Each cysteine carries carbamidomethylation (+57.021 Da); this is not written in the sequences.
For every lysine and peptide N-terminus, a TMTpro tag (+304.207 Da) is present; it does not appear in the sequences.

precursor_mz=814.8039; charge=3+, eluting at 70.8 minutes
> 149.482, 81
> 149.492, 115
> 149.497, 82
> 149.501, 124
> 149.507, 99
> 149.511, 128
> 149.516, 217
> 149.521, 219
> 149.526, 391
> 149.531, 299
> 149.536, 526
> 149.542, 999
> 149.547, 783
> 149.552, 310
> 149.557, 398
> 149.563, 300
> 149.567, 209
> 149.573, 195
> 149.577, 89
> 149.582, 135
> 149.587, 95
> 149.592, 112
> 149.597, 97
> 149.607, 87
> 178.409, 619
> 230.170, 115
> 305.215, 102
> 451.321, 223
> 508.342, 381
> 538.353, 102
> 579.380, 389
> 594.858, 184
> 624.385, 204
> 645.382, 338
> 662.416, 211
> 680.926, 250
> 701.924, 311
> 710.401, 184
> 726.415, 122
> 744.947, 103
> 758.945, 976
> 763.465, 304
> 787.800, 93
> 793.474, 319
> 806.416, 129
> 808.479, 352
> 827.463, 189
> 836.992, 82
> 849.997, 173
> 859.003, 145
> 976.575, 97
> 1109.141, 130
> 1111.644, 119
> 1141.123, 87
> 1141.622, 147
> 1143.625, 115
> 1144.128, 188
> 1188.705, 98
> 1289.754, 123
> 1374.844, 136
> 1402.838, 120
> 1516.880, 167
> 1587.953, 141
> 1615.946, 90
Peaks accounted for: {"451.321": "y(1) +K", "508.342": "y(2) +G", "579.380": "y(3) +A", "726.415": "y(4) +M[Oxidation]", "827.463": "y(5) +T", "1188.705": "b(7)", "594.858": "b(7)^2", "1289.754": "b(8) +T", "645.382": "b(8)^2", "1402.838": "b(9) +I", "701.924": "b(9)^2", "1516.880": "b(10) +N", "758.945": "b(10)^2", "1615.946": "b(11) +V", "808.479": "b(11)^2", "859.003": "b(12)^2 +T", "662.416": "y(4)-CH4SO", "763.465": "y(5)-CH4SO", "976.575": "y(7)-CH4SO", "849.997": "b(12)-H2O^2", "1374.844": "a(9)", "1587.953": "a(11)", "793.474": "precursor-CH4SO^3", "305.215": "cleaved tag"}
Proposed peptide: FRPLQLETINVTM[Oxidation]AGK (0.99)
Modified residues: oxidation on M13 | Theoretical neutral mass: 2441.3961 Da | Mass error: -2.6 ppm | Cleavages seen: 9 of 15 | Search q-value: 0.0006 | Source protein: ATP-dependent DNA helicase Q1 (RECQL, P46063) | Position in protein: 92-107

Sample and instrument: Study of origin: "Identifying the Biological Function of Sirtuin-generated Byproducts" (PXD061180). Species of origin: Homo sapiens. Sample conditions: strain: HCT116; material: cell lysate; extract: soluble fraction after 48-58 °C heat gradient; multiplexed treatments: water control, O-acetyl-ADP-ribose, ADP-ribose, nicotinamide, NAD, AMP (1 mM each). The digesting enzyme was trypsin. Instrument used: Orbitrap Fusion Lumos. Fragmentation used: HCD.